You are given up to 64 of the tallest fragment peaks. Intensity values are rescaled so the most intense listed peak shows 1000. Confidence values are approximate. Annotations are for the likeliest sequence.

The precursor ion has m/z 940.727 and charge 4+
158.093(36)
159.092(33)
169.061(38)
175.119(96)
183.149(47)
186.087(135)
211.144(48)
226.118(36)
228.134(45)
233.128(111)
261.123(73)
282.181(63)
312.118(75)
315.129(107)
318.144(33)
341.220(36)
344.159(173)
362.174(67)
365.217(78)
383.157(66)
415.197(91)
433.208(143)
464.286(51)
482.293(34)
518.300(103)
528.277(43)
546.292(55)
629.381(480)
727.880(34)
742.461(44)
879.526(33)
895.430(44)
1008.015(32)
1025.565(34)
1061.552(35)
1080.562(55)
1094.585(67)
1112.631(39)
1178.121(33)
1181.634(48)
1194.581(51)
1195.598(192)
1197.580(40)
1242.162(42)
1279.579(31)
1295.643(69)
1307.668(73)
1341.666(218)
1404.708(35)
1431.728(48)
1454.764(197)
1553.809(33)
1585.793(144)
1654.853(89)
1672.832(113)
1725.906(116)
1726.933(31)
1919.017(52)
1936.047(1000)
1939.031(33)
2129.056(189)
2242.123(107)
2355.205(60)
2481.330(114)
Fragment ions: [(175.119, "y1 +R"), (629.381, "y5"), (742.461, "y6 +I"), (879.526, "y7 +H"), (1181.634, "y10 +STN"), (1341.666, "y11 +C[+57.0215]"), (1454.764, "y12 +I"), (727.880, "y12++"), (1553.809, "y13 +V"), (1654.853, "y14 +T"), (1725.906, "y15 +A"), (1936.047, "y17 +PL"), (2481.330, "y22"), (186.087, "b2 +NA"), (315.129, "b3 +E"), (1279.579, "b12"), (1919.017, "y17-NH3"), (169.061, "b2-NH3"), (158.093, "a2"), (183.149, "internal LP-CO"), (211.144, "internal LP"), (233.128, "internal PY-CO"), (261.123, "internal PY"), (282.181, "internal ALP"), (433.208, "internal PYTA"), (482.293, "internal PLATV"), (546.292, "internal PYTAL")]
Putative peptide: NAEISFDSVC[+57.0215]GVPYTALPLATVIC[+57.0215]STNHIPMLIR
How sure: 90%
Chemical formula: C166H267N43O50S3 | Monoisotopic mass: 3758.8834 Da | Backbone bonds with an ion: 14 of 33 | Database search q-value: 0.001 | Source protein: Uridine 5'-monophosphate synthase (Umps, G3GSP0) | Location: 63-96 | Organism: Cricetulus griseus | Neutral mass: 3758.879 Da

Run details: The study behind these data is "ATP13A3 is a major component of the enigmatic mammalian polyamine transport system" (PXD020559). The specimen is from Cricetulus griseus. Recorded for this sample: strain: CHO cells; material: cells; extract: membrane fraction. The proteins had been digested by trypsin. Instrument used: Q Exactive HF. Peaks come from MaxQuant's processed lists, in which most multiply charged fragments are given as 1+.